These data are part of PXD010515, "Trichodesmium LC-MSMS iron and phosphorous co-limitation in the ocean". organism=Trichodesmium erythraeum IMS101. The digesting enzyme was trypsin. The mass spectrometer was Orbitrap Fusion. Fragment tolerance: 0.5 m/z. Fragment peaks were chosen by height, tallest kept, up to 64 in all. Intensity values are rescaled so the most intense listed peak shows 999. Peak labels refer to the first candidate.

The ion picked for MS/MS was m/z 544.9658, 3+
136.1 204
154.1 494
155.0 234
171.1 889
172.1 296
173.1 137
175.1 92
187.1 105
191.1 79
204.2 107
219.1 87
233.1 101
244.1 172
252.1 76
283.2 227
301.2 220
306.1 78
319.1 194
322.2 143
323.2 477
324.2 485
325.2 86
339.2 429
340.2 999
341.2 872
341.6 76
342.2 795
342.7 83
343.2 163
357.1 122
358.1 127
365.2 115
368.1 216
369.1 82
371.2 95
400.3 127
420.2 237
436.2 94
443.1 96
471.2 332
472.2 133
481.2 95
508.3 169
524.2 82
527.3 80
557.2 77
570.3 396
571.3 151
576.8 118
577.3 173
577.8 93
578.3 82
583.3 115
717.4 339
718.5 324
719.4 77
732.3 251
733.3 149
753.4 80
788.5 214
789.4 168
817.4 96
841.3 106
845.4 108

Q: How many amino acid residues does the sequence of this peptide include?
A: The peptide has 16 residues.

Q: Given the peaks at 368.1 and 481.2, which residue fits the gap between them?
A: Measured gap 113.1 versus residue mass 113.1: a match to leucine or isoleucine (L/I).

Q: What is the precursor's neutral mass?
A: First m/z − 1.00728, then × 3: 1631.876 Da.

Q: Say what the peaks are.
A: y2 (244.1) | y3 (301.2) | y4 (400.3) | y5 (471.2) | y6 (570.3) | y7 (717.4) | y8 (788.5) | y12^2 (577.3) | b3 (368.1) | b4 (481.2) | b7 (732.3) | b8 (845.4) | y3-H2O (283.2) | a3 (340.2) | Y immonium (136.1) | y5 iso1 (472.2) | y6 iso1 (571.3) | b7 iso1 (733.3)

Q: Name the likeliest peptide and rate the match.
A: GYM(ox)IPPGLAFVAVGPK [99%]